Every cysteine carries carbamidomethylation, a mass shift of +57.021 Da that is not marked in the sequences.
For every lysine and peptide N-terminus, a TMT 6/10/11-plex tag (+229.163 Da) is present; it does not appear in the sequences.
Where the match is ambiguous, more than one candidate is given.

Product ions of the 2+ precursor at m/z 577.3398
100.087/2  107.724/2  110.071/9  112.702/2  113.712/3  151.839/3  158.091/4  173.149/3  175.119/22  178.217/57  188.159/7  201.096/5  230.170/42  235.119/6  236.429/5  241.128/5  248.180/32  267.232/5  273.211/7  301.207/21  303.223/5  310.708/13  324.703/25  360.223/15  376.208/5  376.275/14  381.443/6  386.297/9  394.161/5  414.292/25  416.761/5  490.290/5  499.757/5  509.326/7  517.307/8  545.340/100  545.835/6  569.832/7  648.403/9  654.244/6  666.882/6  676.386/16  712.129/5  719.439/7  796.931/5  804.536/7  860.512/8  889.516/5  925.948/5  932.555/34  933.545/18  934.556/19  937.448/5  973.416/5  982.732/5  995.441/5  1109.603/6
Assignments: 175.119 -> y1, 301.207 -> b1, 414.292 -> b2, 648.403 -> b4, 324.703 -> b4^2, 719.439 -> b5, 360.223 -> b5^2, 416.761 -> b6^2, 490.290 -> b7^2, 158.091 -> y1-17, 676.386 -> y6-64, 273.211 -> a1, 386.297 -> a2, 545.340 -> prec-64^2, 110.071 -> immonium H, 230.170 -> whole tag
Assignment: ALPHAIM[Oxidation]R
Confidence in the match: 99%
Other possibilities: none in contention
Mods: oxidation on M7 | Calculated monoisotopic mass: 1152.6640 Da | Precursor mass error: +0.9 ppm | Share of listed intensity explained: 47% | Bonds covered: 6 of 7 | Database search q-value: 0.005 | Neutral mass: 1152.665 Da | Cleavage: one end was not made by the enzyme

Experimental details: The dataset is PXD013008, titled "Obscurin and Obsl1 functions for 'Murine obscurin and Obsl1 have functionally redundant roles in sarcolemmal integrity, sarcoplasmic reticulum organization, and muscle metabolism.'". The specimen is from Mus musculus. Sample details: run type: fraction series; material: soleus muscle. Proteins were cut into peptides with trypsin. Spectra were acquired by HCD fragmentation; the instrument was LTQ Orbitrap Elite.